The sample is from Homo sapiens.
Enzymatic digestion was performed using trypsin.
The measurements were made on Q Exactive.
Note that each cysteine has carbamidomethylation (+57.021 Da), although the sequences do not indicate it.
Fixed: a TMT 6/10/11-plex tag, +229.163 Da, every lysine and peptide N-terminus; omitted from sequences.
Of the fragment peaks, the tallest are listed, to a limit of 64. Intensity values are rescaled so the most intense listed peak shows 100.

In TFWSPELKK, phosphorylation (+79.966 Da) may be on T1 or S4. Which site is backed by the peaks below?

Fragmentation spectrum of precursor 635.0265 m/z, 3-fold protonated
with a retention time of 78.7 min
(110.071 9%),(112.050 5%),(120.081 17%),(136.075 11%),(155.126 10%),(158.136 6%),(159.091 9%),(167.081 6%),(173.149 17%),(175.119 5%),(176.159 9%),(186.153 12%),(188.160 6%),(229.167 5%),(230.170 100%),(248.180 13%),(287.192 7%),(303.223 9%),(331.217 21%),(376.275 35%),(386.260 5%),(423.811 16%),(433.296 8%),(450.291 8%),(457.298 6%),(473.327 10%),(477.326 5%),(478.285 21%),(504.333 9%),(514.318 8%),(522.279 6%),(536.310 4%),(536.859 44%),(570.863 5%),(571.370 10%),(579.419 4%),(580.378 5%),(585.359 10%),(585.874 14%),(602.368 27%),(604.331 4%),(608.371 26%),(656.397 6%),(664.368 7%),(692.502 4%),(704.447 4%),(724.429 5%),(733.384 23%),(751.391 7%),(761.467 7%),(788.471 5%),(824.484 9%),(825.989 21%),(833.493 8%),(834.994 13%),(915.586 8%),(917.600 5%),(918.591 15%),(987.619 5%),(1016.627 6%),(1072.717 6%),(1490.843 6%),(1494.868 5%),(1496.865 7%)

b1 at 331.217, b2 at 478.285 and b3 at 664.368 can be explained by S4 but not by T1. So it is S4: TFWS[Phospho]PELKK.

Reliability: confident
Peak labels: immonium F (120.081), immonium W (159.091), whole tag (230.170), a1 (303.223), b1 (331.217), y1 (376.275), y3(2+) (423.811), a2 (450.291), b2 (478.285), y5(2+) (536.859), y6-98(2+) (571.370), parent-98(3+) (602.368), b3 (664.368), b4-98 (733.384), y5 (1072.717)